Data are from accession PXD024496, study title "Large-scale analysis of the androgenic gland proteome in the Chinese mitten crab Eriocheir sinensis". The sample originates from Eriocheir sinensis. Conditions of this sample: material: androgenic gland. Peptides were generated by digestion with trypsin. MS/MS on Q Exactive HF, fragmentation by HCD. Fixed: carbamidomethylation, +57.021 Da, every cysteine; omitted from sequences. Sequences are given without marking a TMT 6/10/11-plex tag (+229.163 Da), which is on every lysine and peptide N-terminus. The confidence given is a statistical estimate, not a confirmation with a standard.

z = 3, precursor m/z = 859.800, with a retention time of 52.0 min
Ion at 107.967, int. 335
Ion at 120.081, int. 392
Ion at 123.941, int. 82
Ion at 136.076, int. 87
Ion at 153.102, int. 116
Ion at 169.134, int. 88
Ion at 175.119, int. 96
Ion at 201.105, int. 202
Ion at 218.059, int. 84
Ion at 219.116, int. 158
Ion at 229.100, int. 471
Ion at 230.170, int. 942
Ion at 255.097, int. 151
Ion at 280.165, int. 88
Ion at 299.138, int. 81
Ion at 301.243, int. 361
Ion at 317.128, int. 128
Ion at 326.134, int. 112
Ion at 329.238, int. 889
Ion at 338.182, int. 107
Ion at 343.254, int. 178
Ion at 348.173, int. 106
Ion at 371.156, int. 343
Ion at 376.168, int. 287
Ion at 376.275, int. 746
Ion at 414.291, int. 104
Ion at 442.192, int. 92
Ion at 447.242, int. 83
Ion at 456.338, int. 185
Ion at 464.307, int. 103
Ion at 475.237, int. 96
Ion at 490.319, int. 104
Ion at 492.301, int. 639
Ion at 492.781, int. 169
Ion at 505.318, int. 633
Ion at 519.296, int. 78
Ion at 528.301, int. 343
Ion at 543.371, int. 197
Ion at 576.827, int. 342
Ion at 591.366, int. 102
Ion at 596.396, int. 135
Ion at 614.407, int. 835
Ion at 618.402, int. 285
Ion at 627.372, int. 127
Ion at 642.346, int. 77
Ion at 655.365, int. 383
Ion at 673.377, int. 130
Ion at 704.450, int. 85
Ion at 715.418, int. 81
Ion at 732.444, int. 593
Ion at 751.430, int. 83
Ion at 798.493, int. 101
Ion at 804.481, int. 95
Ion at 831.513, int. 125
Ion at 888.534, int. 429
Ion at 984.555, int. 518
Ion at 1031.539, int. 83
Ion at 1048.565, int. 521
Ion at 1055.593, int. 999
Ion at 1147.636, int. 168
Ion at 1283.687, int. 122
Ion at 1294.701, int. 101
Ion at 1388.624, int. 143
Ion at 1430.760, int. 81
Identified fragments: 120.08: immonium F; 201.11: PM-CO internal; 218.06: CG internal; 229.10: PM internal; 230.17: tag ion; 317.13: VCG internal; 343.25: b1; 371.16: PSAD internal; 376.17: PMF internal; 376.28: y1; 442.19: PSADA internal; 456.34: b2; 475.24: PMFV internal; 505.32: y2; 543.37: b3; 596.40: b4-H2O; 614.41: b4; 618.40: y3; 715.42: y4-NH3; 732.44: y4; 798.49: b6; 831.51: y5; 888.53: y6; 984.56: b8; 1031.54: y7-NH3; 1048.57: y7; 1055.59: b9; 1147.64: y8; 1283.69: b11; 1294.70: y9; 1430.76: b12
Candidates, best first:
* IISAPSADAPMFVCGVNLEK | 99%
Mods: only the fixed ones
Intensity explained: 63%
Bonds covered: 16 of 19
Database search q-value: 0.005
Protein: Glyceraldehyde-3-phosphate dehydrogenase (D7RF64)
Neutral mass: 2576.378 Da
Cleavage: one end was not made by the enzyme
Residues the ladder does not order: P5-S6, A7-D8, P10-M11